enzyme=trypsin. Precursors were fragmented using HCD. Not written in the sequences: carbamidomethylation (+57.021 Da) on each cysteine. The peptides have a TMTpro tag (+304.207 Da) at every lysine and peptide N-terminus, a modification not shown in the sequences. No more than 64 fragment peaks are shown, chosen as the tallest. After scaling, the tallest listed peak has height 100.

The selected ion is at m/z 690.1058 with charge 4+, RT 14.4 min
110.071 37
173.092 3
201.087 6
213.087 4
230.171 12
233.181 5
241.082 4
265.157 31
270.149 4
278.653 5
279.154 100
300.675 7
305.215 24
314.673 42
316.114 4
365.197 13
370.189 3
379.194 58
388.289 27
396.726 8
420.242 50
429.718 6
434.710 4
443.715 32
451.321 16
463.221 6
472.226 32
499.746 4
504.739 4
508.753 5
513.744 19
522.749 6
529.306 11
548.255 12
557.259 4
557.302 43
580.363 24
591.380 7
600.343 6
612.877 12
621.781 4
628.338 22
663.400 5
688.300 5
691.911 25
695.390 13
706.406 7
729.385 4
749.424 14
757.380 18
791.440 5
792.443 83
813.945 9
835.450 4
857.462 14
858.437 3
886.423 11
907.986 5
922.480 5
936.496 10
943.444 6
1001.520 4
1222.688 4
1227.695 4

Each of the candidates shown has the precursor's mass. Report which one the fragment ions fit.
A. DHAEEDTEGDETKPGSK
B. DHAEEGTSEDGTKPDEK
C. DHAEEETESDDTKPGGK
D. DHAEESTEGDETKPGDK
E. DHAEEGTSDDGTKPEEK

Candidate B. Match counts for b and y ions: 11 for A, 26 for B, 11 for C, 14 for D and 18 for E.

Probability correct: 99%
Peak labels: imm(H) (110.071) | int AE-CO (173.092) | int AE (201.087) | int PD (213.087) | b2-H2O²⁺ (270.149) | b2²⁺ (279.154) | whole tag (305.215) | b3²⁺ (314.673) | int EEG (316.114) | b4-H2O²⁺ (370.189) | b4²⁺ (379.194) | y4²⁺ (396.726) | b1 (420.242) | b5-H2O²⁺ (434.710) | b5²⁺ (443.715) | y1 (451.321) | b6-H2O²⁺ (463.221) | b6²⁺ (472.226) | b7-H2O²⁺ (513.744) | b7²⁺ (522.749) | a2 (529.306) | b8-H2O²⁺ (557.259) | b2 (557.302) | y2 (580.363) | int GTK (591.380) | a3 (600.343) | y5²⁺ (612.877) | b9-H2O²⁺ (621.781) | b3 (628.338) | y6²⁺ (663.400) | b10²⁺ (688.300) | y7²⁺ (691.911) | y3 (695.390) | int DGTK (706.406) | a4 (729.385) | y8²⁺ (749.424) | b4 (757.380) | y4 (792.443) | y9²⁺ (813.945) | y10²⁺ (857.462) | b5 (886.423) | y11²⁺ (907.986) | y12²⁺ (936.496) | b6 (943.444)